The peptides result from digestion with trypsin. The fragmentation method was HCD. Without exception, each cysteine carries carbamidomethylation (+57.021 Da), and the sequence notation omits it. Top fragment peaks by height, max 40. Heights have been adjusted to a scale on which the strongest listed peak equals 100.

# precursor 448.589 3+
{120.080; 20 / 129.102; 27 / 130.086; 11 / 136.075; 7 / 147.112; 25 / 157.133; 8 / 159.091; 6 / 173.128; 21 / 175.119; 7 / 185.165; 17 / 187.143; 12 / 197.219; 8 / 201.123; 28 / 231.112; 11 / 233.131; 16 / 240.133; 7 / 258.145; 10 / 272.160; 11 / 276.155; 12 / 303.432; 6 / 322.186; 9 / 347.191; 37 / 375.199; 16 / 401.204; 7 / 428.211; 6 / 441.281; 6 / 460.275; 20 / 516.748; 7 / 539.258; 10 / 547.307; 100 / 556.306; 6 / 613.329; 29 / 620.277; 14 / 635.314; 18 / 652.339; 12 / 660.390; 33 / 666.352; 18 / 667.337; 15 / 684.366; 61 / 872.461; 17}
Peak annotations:
ion	m/z
y1	147.11
y2	276.16
y3	347.19
y4	460.28
y5	547.31
y6	660.39
b4	441.28
b5	556.31
b6	613.33
b7	684.37
y1-H2O	129.10
y1-NH3	130.09
y2-H2O	258.15
y6-NH3²⁺	322.19
b2-NH3	240.13
b2-H2O²⁺	120.08
b7-H2O	666.35
b7-NH3	667.34
internal IS-CO	173.13
internal IS	201.12
internal AIS	272.16
internal SLAE	401.20
internal QALD	428.21
Suggested sequence: KQALDGAISLAEK 99%
Modifications: none; Matched intensity: 73%; Bond coverage: 9 of 12; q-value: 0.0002; Observed mass: 1342.745 Da; Order not fixed by the main ion series: K1-L4